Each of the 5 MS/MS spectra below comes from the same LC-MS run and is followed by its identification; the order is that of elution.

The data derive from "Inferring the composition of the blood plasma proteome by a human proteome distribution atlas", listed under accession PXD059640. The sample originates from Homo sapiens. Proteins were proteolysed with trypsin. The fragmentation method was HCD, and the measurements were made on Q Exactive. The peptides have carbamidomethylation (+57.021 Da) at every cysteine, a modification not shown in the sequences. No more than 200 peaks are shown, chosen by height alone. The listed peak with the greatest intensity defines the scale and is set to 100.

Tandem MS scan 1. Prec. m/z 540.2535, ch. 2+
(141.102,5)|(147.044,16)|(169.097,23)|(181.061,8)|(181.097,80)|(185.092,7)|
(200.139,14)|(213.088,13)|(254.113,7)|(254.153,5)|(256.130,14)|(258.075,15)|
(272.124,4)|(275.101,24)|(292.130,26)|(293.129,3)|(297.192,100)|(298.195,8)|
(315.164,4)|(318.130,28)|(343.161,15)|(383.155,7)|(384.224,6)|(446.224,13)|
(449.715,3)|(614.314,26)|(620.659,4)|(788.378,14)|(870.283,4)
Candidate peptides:
* YQSSPAKPDS 90%
Matched intensity: 58%
Matched peaks:
y3 318.130
y4 446.224
y6 614.314
y8 788.378
b2 292.130
y9-H2O 2+ 449.715
b2-NH3 275.101
int(SSP-H2O) 254.113
int(SPA) 256.130
int(SSP) 272.124
int(PAK) 297.192
int(SSPA) 343.161
int(SPAK) 384.224
int(PAK) isotope 298.195

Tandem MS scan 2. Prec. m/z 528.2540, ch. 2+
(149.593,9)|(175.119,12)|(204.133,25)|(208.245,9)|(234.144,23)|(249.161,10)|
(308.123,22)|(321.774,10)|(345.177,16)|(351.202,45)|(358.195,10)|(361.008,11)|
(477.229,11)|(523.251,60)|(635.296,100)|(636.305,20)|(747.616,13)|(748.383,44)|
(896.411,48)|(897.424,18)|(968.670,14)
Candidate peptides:
* SGYLGTDQSK 90%
Matched intensity: 44%
Matched peaks:
y2 234.144
y4 477.229
y6 635.296
y7 748.383
b3 308.123
y3-NH3 345.177
y6 isotope 636.305

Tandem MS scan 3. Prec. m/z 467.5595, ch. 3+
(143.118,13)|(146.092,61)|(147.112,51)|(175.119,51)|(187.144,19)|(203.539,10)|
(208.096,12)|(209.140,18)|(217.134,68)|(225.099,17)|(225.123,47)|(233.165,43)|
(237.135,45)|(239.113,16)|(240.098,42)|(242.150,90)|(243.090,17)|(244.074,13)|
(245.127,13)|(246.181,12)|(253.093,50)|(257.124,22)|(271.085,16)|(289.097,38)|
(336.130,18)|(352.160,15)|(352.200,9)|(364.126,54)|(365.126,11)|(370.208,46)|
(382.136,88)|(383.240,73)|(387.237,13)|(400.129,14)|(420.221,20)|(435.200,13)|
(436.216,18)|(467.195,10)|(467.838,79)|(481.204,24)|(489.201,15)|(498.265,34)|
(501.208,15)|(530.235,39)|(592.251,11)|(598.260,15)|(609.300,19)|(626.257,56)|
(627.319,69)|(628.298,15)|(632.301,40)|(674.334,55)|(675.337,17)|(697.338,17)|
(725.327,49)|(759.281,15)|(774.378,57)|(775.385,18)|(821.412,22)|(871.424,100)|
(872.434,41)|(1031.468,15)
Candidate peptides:
* LQQCPFEDHVK 99%
Matched intensity: 52%
Matched peaks:
y1 147.112
y2 246.181
y3 383.240
y4 498.265
y5 627.319
y6 774.378
y7 871.424
y7 2+ 436.216
y8 1031.468
b2 242.150
b3 370.208
b4 530.235
y5-H2O 609.300
b2-NH3 225.123
b3-H2O 352.200
int(DHV) 352.160
int(EDH-H2O) 364.126
int(EDH) 382.136
int(EDHV) 481.204
int(PFED) 489.201
int(PFEDH) 626.257
int(PFEDHV) 725.327
int(EDH-H2O) isotope 365.126
y6 isotope 775.385
y7 isotope 872.434

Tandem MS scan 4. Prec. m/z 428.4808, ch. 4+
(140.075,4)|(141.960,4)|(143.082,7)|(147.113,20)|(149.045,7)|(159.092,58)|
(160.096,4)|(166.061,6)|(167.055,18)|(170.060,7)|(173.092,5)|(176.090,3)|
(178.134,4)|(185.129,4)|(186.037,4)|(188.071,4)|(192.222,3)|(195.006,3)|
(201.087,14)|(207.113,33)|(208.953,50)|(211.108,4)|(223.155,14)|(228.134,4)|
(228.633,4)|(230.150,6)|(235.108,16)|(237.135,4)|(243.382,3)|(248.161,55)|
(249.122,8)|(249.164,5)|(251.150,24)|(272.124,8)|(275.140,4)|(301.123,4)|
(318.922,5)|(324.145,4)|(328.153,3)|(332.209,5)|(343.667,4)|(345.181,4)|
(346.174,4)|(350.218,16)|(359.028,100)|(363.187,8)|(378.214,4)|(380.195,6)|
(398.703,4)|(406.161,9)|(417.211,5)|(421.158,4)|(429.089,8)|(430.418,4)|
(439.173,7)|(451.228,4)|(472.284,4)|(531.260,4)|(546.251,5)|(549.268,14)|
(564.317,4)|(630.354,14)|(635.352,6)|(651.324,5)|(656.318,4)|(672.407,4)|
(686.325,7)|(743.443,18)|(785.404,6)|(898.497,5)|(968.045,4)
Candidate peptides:
* KYAAELHLVHWN(deam)TK 85%
Matched intensity: 35%
Matched peaks:
y1 147.113
y2 248.161
y3 363.187
y4 549.268
y4 2+ 275.140
y5 686.325
y5 2+ 343.667
y2-H2O 230.150
y3-H2O 345.181
y3-H2O 2+ 173.092
y4-H2O 531.260
b3-NH3 346.174
b4-NH3 417.211
b5-NH3 546.251
b7-NH3 2+ 398.703
int(AAE) 272.124
int(HLV) 350.218
int(ELH) 380.195
int(HWN(deam)) 439.173
int(AELH) 451.228
imm W 159.092
imm W isotope 160.096
y2 isotope 249.164

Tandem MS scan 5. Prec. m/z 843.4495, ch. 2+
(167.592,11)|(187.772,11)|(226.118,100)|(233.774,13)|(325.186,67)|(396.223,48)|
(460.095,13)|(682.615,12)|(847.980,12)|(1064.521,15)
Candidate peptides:
* PQVAIICGSGLGGLTDK 90%
Matched intensity: 76%
Matched peaks:
y11 1064.521
b2 226.118
b3 325.186
b4 396.223